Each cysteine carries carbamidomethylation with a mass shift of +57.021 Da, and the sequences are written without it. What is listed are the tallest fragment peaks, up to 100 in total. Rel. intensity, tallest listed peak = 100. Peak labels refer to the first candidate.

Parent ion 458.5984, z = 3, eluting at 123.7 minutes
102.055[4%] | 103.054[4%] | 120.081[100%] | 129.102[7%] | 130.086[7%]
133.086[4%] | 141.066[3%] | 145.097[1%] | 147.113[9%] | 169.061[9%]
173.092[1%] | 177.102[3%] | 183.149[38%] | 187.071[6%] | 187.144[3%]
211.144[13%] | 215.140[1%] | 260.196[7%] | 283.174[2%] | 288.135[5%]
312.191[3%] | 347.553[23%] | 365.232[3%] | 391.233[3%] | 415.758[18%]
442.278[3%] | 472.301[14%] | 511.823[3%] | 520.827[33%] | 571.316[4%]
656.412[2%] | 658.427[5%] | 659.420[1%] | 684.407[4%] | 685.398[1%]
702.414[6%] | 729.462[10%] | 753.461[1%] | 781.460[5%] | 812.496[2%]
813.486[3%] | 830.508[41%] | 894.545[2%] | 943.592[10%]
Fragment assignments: {"102.055": "a1", "120.081": "imm(F)", "129.102": "y1-H2O", "130.086": "y1-NH3", "145.097": "int(TA-CO)", "147.113": "y1", "169.061": "b2-H2O", "173.092": "int(TA)", "183.149": "int(PI-CO)", "187.071": "b2", "187.144": "int(IT-CO)", "211.144": "int(PI)", "215.140": "int(IT)", "260.196": "y2", "312.191": "int(PIT)", "347.553": "y9+++", "365.232": "y6++", "415.758": "y7++", "442.278": "int(TALR)", "472.301": "y8++", "511.823": "y9-H2O++", "520.827": "y9++", "658.427": "y5", "729.462": "y6", "812.496": "y7-H2O", "813.486": "y7-NH3", "830.508": "y7", "943.592": "y8"}
Sequence: EGFPITALREIK
Confidence: tentative, 50%
Next best: EGFPITAIREIK - tentative, 50%
I/L variants: identical fragment masses.
Measured neutral mass: 1372.773 Da

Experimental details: In terms of species, the sample is from Homo sapiens. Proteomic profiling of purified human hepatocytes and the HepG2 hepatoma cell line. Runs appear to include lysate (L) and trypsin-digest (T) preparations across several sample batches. The sample: method: Q Exactive, LC-MS/MS. Protease for the digest: trypsin. Which fragmentation method? HCD.